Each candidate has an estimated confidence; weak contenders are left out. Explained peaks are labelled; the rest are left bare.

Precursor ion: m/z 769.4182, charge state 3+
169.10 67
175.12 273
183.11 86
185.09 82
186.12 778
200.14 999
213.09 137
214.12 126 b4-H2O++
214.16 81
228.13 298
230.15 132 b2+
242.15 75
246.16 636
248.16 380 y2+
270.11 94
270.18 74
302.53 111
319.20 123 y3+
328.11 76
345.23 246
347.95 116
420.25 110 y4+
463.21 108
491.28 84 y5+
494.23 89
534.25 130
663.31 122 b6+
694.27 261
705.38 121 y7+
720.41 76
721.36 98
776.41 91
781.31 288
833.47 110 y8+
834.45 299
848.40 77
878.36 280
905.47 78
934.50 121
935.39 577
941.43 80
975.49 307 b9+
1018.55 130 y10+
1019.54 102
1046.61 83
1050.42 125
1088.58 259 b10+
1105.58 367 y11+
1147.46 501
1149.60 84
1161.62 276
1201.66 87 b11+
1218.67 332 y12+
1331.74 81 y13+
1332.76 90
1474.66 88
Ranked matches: {"KTTNSMIQAILSGQKDVATATK": "99%"}
PTMs: none; Chemical formula: C97H172N28O34S; Calculated mass: 2305.2311 Da; Precursor error: +0.7 ppm; Share of listed intensity explained: 26%; Backbone bonds with an ion: 12 of 21; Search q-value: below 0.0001; Residues the ladder does not order: K1-T2, T3-M6, I7-A9, G13-Q14, D16-V17, T21-K22
Apparently also in the isolation window: NIGEIGHIIVDPDGPSC[Carbamidomethyl]AC[Carbamidomethyl]GAR (3+, m/z 770.03): y1+ 175.12, b2+ 228.13, y2+ 246.16, y4+ 463.21, y5+ 534.25, y6+ 694.27, y7+ 781.31, y8+ 878.36, y11+ 1147.46

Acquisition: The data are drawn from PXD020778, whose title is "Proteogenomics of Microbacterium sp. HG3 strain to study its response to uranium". The biological source of the sample is Microbacterium sp. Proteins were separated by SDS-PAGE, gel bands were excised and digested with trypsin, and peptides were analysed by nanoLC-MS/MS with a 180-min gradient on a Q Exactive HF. Protease for the digest: trypsin. Spectrometer: Q Exactive HF.